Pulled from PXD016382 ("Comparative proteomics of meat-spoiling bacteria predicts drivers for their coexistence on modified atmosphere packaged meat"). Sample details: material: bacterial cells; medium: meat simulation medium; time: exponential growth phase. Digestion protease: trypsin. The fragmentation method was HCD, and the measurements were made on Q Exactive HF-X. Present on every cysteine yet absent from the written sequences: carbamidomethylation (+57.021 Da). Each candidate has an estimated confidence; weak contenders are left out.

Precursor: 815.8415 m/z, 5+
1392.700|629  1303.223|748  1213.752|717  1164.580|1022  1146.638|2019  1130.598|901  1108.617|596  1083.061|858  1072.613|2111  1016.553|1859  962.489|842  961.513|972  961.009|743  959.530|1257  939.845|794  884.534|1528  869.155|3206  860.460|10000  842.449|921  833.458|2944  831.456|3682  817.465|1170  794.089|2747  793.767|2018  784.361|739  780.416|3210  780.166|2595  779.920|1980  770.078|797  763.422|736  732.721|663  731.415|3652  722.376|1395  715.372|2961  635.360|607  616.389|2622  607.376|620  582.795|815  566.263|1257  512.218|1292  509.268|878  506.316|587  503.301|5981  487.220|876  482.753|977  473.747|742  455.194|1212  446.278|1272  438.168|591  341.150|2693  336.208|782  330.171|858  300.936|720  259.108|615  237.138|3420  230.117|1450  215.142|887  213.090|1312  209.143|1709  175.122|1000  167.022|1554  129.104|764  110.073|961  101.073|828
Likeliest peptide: HVVGLEGANSAEIDPETKHPIIALLPDQNGVEDLGGTLR
Confidence in the match: almost certain
Formula: C177H288N50O60
Share of listed intensity explained: 61%
Backbone bonds with an ion: 22 of 38
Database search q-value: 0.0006
Source protein: CTP synthase (pyrG, A0A1D2JY35)
Residues: 394-432
Protein's organism: Brochothrix thermosphacta
Measured neutral mass: 4074.171 Da
Fragment matches: 101.07 = Imm-Q, 110.07 = Imm-H, 175.12 = y1+, 209.14 = a2+, 213.09 = int. DP, 215.14 = int. TL, 237.14 = b2+, 336.21 = b3+, 341.15 = int. PDQ, 446.28 = y4+, 455.19 = int. PDQN, 473.75 = b10-H2O++, 482.75 = b10++, 503.30 = y5+, 506.32 = b5+, 509.27 = b11-H2O++, 512.22 = int. PDQNG, 582.80 = b12++, 616.39 = y6+, 635.36 = b6+, 731.42 = y7+, 763.42 = b8+, 770.08 = b22+++, 793.77 = b23+++, 831.46 = b24+++, 842.45 = y8-H2O+, 860.46 = y8+, 869.16 = b25+++, 939.85 = b27+++, 959.53 = y9+, 1016.55 = y10+, 1130.60 = y11+, 1164.58 = b12+, 1303.22 = b25++, 1392.70 = b14+